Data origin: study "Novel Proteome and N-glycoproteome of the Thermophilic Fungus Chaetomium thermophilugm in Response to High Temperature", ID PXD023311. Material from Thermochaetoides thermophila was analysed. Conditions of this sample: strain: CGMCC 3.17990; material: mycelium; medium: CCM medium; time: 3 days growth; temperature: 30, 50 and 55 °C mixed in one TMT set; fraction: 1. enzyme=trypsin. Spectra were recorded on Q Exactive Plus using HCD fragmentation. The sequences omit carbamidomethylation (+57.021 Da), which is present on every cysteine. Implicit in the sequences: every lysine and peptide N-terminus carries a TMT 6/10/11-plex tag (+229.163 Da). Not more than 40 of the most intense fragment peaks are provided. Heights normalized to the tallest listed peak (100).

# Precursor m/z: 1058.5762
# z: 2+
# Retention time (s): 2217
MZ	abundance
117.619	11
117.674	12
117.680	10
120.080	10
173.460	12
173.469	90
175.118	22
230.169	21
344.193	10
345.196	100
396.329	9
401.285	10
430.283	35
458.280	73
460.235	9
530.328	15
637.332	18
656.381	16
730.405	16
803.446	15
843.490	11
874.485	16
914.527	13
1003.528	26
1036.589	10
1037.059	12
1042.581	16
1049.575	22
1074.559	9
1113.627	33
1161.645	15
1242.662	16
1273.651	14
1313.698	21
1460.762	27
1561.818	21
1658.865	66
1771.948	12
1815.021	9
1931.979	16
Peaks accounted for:
| m/z | ion |
|---|---|
| 120.08 | imm. F |
| 175.12 | y1 |
| 230.17 | whole tag |
| 345.20 | b1 |
| 401.29 | y3 |
| 430.28 | a2 |
| 458.28 | b2 |
| 530.33 | y4 |
| 656.38 | b4 |
| 730.41 | y6 |
| 803.45 | b5 |
| 843.49 | y7 |
| 874.49 | b6 |
| 914.53 | y8 |
| 1003.53 | b7 |
| 1042.58 | y9 |
| 1049.58 | precursor-H2O++ |
| 1074.56 | b8 |
| 1113.63 | y10 |
| 1242.66 | y11 |
| 1273.65 | b10 |
| 1313.70 | y12 |
| 1460.76 | y13 |
| 1561.82 | y14 |
| 1658.87 | y15 |
| 1771.95 | y16 |
Leading candidate: DLPTFAEAQAIAEQ[+0.9840]IIR
Confidence: 0.99
Mods: deamidation on Q14
Theoretical neutral mass: 2115.1415 Da
Share of listed intensity explained: 73%
Backbone bonds with an ion: 14 of 16
Neutral mass: 2115.138 Da
Residues the ladder does not order: A12-E13